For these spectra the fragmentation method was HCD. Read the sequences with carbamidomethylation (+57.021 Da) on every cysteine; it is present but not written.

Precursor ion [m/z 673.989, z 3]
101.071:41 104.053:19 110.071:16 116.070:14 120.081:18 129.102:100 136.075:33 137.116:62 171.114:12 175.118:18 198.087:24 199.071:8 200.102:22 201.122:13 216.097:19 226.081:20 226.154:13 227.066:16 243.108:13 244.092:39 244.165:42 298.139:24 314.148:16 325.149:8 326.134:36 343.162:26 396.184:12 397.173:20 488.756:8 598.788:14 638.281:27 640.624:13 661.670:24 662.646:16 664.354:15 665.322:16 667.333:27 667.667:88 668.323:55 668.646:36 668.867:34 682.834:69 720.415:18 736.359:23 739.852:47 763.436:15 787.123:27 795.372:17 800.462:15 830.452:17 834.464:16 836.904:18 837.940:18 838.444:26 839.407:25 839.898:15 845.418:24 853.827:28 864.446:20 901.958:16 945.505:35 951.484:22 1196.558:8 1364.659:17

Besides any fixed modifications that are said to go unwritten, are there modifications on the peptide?
The answer is no.

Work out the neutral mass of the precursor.
2018.945 Da. Working: subtract the proton mass 1.00728 from the m/z, then multiply by 3.

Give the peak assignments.
a1: 101.071
imm. M: 104.053
y1-H2O: 129.102
imm. Y: 136.075
int VA: 171.114
int AQ: 200.102
a2: 216.097
b2-H2O: 226.081
y2-H2O: 226.154
b2-NH3: 227.066
int QN: 243.108
b2: 244.092
y2: 244.165
b3-H2O: 325.149
b3-NH3: 326.134
b3: 343.162
b4-H2O: 396.184
b4-NH3: 397.173
y10²⁺: 598.788
b6-H2O: 638.281
precursor-NH3³⁺: 668.323
y12²⁺: 682.834
y6: 736.359
y13²⁺: 739.852
y14-NH3²⁺: 795.372
y15²⁺: 839.407
y7: 864.446
y8: 951.484
y10: 1196.558
y12: 1364.659

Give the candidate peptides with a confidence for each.
QDVAQNPANMSKYQSNPK (prob. 99%)

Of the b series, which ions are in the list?
b2 and b3.

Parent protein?
Putative protein FAM10A5 (ST13P5, Q8NFI4), residues 336 to 353 (shared; other genes: 1).